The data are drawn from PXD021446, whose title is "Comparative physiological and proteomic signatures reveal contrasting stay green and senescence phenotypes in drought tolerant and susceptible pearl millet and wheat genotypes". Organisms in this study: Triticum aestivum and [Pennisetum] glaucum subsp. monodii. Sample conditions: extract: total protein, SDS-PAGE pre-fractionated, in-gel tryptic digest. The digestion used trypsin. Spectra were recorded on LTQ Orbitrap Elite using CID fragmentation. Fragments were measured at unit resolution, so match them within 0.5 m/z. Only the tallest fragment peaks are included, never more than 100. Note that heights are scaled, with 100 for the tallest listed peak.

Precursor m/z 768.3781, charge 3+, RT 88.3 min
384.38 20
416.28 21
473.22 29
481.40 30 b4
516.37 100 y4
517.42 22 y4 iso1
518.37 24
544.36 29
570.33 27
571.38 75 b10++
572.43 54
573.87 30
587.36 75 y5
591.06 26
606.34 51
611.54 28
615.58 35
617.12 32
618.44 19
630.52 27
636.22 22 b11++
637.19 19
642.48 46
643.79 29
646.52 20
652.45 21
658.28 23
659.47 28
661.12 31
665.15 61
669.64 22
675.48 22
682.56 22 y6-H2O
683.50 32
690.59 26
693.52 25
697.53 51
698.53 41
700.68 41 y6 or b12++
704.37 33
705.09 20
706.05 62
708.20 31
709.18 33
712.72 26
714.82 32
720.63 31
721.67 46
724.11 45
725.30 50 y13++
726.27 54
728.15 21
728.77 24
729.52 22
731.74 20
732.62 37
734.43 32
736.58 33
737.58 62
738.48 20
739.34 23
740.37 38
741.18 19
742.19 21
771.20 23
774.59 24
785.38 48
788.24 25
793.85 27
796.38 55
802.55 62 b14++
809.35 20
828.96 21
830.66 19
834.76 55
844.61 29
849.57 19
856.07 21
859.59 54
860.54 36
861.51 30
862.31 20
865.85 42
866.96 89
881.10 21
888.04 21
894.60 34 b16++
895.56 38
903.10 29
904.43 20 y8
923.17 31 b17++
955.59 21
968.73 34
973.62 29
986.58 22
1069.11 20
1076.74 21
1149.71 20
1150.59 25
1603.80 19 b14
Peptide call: LGYM[Oxidation]PYNAQSEEFGIAGLK[Carbamyl]R (0.40)